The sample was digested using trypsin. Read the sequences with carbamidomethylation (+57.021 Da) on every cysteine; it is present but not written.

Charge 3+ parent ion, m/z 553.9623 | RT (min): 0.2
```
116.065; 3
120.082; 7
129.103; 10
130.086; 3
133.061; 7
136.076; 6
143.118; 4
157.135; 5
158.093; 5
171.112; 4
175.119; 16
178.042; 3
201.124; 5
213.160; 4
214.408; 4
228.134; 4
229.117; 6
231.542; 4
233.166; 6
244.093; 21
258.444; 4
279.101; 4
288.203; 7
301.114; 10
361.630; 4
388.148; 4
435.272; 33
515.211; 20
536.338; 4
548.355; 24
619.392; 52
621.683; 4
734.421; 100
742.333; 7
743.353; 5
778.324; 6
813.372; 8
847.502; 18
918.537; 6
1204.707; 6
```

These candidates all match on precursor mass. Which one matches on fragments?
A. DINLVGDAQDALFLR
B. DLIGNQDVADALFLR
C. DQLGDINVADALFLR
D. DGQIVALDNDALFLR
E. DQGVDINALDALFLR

Selected: E, DQGVDINALDALFLR. A count of matched b and y ions gives 7 for A, 7 for B, 7 for C, 7 for D and 13 for E.

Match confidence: high, 99%
Fragment assignments:
120.082  F immonium
158.093  y1-NH3
175.119  y1
201.124  internal DI-CO
228.134  internal IN
229.117  internal DI
244.093  b2
288.203  y2
301.114  b3
435.272  y3
515.211  b5
548.355  y4
619.392  y5
734.421  y6
742.333  b7
813.372  b8
847.502  y7
918.537  y8